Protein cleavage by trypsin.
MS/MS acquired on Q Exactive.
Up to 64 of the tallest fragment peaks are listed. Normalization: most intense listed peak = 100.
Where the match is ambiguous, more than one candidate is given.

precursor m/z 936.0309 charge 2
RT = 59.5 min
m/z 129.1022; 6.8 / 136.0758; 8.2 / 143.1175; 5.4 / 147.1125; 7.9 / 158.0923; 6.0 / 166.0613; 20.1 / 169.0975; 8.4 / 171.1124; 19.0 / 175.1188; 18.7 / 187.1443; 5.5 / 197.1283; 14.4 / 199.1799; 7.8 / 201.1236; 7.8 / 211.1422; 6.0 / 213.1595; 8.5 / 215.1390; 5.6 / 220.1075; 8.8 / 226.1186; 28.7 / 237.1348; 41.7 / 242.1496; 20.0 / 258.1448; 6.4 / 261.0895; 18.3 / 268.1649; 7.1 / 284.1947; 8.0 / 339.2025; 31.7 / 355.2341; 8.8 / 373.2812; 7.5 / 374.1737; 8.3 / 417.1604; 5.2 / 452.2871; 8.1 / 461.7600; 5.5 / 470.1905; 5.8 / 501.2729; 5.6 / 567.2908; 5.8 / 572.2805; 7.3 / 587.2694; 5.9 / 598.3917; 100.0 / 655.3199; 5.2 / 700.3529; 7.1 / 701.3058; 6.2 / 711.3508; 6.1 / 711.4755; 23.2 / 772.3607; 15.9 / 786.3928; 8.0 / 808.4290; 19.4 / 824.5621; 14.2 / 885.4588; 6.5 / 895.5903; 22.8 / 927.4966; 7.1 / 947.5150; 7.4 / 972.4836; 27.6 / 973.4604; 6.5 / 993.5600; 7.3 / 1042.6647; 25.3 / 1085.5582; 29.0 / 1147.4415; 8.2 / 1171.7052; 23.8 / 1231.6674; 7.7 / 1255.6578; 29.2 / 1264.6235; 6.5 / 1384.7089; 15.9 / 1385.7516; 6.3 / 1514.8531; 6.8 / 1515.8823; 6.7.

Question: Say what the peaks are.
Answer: 147.1125 y1 +K; 373.2812 y3 +LL; 598.3917 y5 +PQ; 711.4755 y6 +L; 824.5621 y7 +L; 895.5903 y8 +A; 1042.6647 y9 +F; 1171.7052 y10 +E; 171.1124 b2 +IG; 284.1947 b3 +L; 700.3529 b7; 129.1022 y1-H2O; 1255.6578 b12-H2O; 143.1175 a2; 258.1448 GLS internal; 339.2025 LPQ internal; 355.2341 QLL internal; 417.1604 SDDV internal; 452.2871 LLPQ internal

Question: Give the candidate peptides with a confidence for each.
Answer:
#1 IGLSDDVEFALLPQLLK (prob. 99%)

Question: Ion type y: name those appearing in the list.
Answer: y1, y3, y5, y6, y7, y8, y9 and y10.